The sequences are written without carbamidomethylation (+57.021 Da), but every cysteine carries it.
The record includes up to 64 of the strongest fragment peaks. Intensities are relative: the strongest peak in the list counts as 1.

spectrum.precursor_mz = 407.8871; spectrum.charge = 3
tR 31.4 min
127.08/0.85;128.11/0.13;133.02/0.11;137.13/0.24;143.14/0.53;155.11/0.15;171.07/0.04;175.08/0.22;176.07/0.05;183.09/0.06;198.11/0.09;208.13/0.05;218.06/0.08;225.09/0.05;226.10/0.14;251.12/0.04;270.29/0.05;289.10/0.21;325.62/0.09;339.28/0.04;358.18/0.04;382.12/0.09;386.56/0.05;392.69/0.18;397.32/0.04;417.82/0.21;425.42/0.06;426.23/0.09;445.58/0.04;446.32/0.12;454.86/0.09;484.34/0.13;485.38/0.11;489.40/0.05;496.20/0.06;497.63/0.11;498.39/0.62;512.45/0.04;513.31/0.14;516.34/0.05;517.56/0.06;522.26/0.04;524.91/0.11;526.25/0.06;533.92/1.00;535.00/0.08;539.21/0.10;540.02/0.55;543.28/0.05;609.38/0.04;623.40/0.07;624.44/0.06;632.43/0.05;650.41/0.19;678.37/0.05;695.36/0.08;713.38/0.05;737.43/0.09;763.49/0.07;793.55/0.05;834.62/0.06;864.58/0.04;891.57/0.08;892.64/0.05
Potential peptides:
#1 GLCGAIHSSIAK[Label:13C(6)15N(2)], 0.99
PTMs: a heavy SILAC label on K12
Chemical formula: C45[13C]6H88N14[15N]2O16S
Calculated monoisotopic mass: 1220.6427 Da
Bonds covered: 10 of 11
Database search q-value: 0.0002
Explained peaks:
127.08/0.85 ?;128.11/0.13 ?;133.02/0.11 ?;137.13/0.24 y1-H2O+;143.14/0.53 a2+;155.11/0.15 y1+;171.07/0.04 b2+;175.08/0.22 ?;176.07/0.05 ?;183.09/0.06 ?;198.11/0.09 ?;208.13/0.05 y2-H2O+;218.06/0.08 ?;225.09/0.05 ?;226.10/0.14 y2+;251.12/0.04 ?;270.29/0.05 ?;289.10/0.21 ?;325.62/0.09 y6++;339.28/0.04 y3+;358.18/0.04 ?;382.12/0.09 y7++;386.56/0.05 ?;392.69/0.18 ?;397.32/0.04 ?;417.82/0.21 y8++;425.42/0.06 ?;426.23/0.09 y4+;445.58/0.04 ?;446.32/0.12 y9++;454.86/0.09 ?;484.34/0.13 ?;485.38/0.11 ?;489.40/0.05 ?;496.20/0.06 ?;497.63/0.11 ?;498.39/0.62 b10++;512.45/0.04 ?;513.31/0.14 y5+;516.34/0.05 ?;517.56/0.06 ?;522.26/0.04 ?;524.91/0.11 ?;526.25/0.06 y10++;533.92/1.00 b11++;535.00/0.08 ?;539.21/0.10 ?;540.02/0.55 ?;543.28/0.05 ?;609.38/0.04 ?;623.40/0.07 ?;624.44/0.06 ?;632.43/0.05 ?;650.41/0.19 y6+;678.37/0.05 ?;695.36/0.08 ?;713.38/0.05 ?;737.43/0.09 ?;763.49/0.07 y7+;793.55/0.05 ?;834.62/0.06 y8+;864.58/0.04 ?;891.57/0.08 y9+;892.64/0.05 y9+ 13C

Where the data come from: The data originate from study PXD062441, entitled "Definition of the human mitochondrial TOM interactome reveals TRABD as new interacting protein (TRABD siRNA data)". The origin of the sample is Homo sapiens. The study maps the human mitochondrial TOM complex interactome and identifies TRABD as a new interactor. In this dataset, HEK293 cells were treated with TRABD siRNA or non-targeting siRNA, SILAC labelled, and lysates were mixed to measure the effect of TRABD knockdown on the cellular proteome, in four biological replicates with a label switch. The sample: strain: HEK293 Flp-In T-REx; material: whole cell lysate; medium: SILAC DMEM high glucose with 10% dialyzed FBS; time: 72 h after siRNA transfection; silac mix: TRABD siRNA versus non-targeting siRNA. The protease used was trypsin. Instrument: Orbitrap Ascend (fragmentation by HCD). Low-resolution MS/MS; allow 0.5 m/z on fragment masses.